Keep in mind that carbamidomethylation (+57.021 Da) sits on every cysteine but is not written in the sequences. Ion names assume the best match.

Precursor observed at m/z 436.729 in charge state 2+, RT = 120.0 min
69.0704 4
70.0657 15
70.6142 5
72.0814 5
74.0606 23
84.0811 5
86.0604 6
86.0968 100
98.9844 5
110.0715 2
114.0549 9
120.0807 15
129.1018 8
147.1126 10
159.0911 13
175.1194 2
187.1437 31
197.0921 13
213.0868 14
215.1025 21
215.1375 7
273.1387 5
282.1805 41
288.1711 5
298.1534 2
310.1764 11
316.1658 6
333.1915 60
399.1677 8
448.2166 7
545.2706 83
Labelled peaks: y1 +K (147.1126) | y2 +W (333.1915) | y3 +D (448.2166) | y4 +P (545.2706) | y4 2+ (273.1387) | b1 +(ac)-A (114.0549) | b2 +T (215.1025) | y1-H2O (129.1018) | y2-NH3 (316.1658) | b2-H2O (197.0921) | b3-H2O (310.1764) | a1 (86.0604) | int TI-CO (187.1437) | int PD (213.0868) | int TI (215.1375) | int PDW (399.1677) | immonium P (70.0657) | immonium T (74.0606) | immonium K-NH3 (84.0811) | immonium L/I (86.0968) | immonium W (159.0911)
Proposed sequence: (ac)-ATIPDWK
Reliability: very high
Runners-up: nothing close
Intensity explained: 84% | Bonds covered: 6 of 6 | Taxon: Homo sapiens | Measured neutral mass: 871.443 Da

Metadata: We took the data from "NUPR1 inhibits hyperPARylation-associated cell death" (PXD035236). The sample is from Homo sapiens. Sample conditions: strain: MiaPaCa-2; material: cell lysate immunoprecipitate; genotype: Flag-NUPR1 overexpression; treatment: glucose starvation; time: 24 h; extract: anti-Flag immunoprecipitation. The protease used was trypsin. Which instrument and fragmentation? Q Exactive Plus and HCD.